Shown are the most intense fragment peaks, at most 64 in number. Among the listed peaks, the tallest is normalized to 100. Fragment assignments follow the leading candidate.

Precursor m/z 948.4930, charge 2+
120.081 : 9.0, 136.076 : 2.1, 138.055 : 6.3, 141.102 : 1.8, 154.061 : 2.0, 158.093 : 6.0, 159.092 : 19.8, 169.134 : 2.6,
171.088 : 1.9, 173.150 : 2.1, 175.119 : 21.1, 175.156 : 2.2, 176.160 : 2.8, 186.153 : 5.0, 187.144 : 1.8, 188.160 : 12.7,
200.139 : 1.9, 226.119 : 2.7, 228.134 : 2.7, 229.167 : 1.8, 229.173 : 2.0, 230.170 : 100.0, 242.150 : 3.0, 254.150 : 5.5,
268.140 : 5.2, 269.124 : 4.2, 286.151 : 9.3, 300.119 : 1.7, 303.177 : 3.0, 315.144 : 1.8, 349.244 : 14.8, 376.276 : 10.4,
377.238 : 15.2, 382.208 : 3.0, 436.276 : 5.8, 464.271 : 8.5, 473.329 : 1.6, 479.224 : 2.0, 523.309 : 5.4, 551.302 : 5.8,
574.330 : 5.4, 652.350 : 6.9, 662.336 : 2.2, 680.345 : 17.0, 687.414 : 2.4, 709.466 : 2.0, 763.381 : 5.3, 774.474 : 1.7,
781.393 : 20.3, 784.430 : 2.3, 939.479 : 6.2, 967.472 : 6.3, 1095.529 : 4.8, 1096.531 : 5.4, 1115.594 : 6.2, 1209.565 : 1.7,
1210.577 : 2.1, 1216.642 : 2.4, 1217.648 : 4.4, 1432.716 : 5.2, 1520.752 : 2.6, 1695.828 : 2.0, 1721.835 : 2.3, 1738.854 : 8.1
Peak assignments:
175.119  y1 +R
303.177  y2 +Q
574.330  y5 +GTL
687.414  y6 +L
1115.594  y9 +WQN
1216.642  y10 +T
1432.716  y12 +SE
377.238  b1 +[+229.1629]-F
464.271  b2 +S
551.302  b3 +S
680.345  b4 +E
781.393  b5 +T
967.472  b6 +W
1095.529  b7 +Q
1209.565  b8 +N
158.093  y1-NH3
286.151  y2-NH3
784.430  y7-NH3
662.336  b4-H2O
763.381  b5-H2O
349.244  a1
436.276  a2
523.309  a3
652.350  a4
939.479  a6
200.139  int NL-CO
228.134  int NL
242.150  int LQ
315.144  int WQ
120.081  imm. F
159.092  imm. W
230.170  whole tag
1096.531  b7 iso1
1210.577  b8 iso1
First choice: [+229.1629]-FSSETWQNLGTLQR, probability 99%
Chemical formula: C81[13C]4H131N22[15N]O26
Precursor mass error: -1.4 ppm
Matched intensity: 76%
Backbone bonds with an ion: 11 of 13
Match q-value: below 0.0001
Stretches of unproven order: G10-L12

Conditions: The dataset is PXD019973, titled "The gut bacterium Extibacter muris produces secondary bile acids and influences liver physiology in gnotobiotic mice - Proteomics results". Sampled organism(s): Mus musculus. The digest was prepared with trypsin. These spectra were measured on Q Exactive HF.